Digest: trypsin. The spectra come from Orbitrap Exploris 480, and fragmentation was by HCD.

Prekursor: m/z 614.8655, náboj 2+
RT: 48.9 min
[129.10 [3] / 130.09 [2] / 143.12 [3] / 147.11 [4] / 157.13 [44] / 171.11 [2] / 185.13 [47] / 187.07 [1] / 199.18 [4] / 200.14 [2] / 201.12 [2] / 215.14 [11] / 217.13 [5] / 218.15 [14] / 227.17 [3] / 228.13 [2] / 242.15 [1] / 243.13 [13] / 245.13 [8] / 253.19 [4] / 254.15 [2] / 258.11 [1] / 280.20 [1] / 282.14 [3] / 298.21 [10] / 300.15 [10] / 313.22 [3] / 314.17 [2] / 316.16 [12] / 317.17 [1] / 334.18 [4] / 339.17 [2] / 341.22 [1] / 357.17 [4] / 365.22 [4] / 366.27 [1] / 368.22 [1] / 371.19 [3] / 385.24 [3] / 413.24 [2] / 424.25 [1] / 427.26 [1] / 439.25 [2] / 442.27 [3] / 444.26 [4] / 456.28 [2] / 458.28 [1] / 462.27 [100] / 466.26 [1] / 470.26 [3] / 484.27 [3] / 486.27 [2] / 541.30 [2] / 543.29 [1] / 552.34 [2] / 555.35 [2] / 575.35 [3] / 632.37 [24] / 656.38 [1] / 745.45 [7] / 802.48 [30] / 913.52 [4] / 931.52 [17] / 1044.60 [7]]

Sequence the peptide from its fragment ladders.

Precursor m/z = 614.8655, charge = 2+, neutral mass = 1227.716 Da.

The y ions, taken from the C-terminus, build up from water plus a proton (19.018):
y1 147.11: +128.09 = K
y2 218.15: +71.04 = A
y3 365.22: +147.07 = F
y4 462.27: +97.05 = P
y5 575.35: +113.08 = L/I
y6 632.37: +57.02 = G
y7 745.45: +113.08 = L/I
y8 802.48: +57.03 = G
y9 931.52: +129.04 = E
y10 1044.60: +113.08 = L/I
Final y -> MH+: 184.12 = possibly A + L/I

b ions, from the N-terminus, starting at a proton (1.007):
b2 185.13: +184.12 = possibly A + L/I
b3 298.21: +113.08 = L/I
b4 427.26: +129.05 = E
b5 484.27: +57.01 = G

That gives <184.12>LEGLGLPFAK; these steps do not settle the rest. L stands for leucine or isoleucine, which have the same mass.

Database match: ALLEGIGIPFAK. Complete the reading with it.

- AL: calculated 184.121, observed 184.12
The whole peptide comes to 1227.723 Da, against 1227.716 measured.

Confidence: firm, 99%
Peak labels: 129.10 [y_1-H2O], 130.09 [y_1-NH3], 143.12 [internal GI-CO], 147.11 [y_1], 157.13 [a_2], 171.11 [internal GI], 185.13 [b_2], 187.07 [internal EG], 199.18 [internal LL-CO], 200.14 [y_2-H2O], 201.12 [y_2-NH3], 215.14 [internal LE-CO], 217.13 [internal PF-CO], 218.15 [y_2], 227.17 [internal LL], 228.13 [internal GIG], 243.13 [internal LE], 245.13 [internal PF], 280.20 [b_3-H2O], 282.14 [internal LEG-H2O], 298.21 [b_3], 300.15 [internal LEG], 316.16 [internal PFA], 341.22 [internal GIGI], 357.17 [internal EGIG], 365.22 [y_3], 413.24 [internal LLEG], 427.26 [b_4], 444.26 [y_4-H2O], 456.28 [a_5], 462.27 [y_4], 466.26 [y_9++], 484.27 [b_5], 575.35 [y_5], 632.37 [y_6], 745.45 [y_7], 802.48 [y_8], 913.52 [y_9-H2O], 931.52 [y_9], 1044.60 [y_10]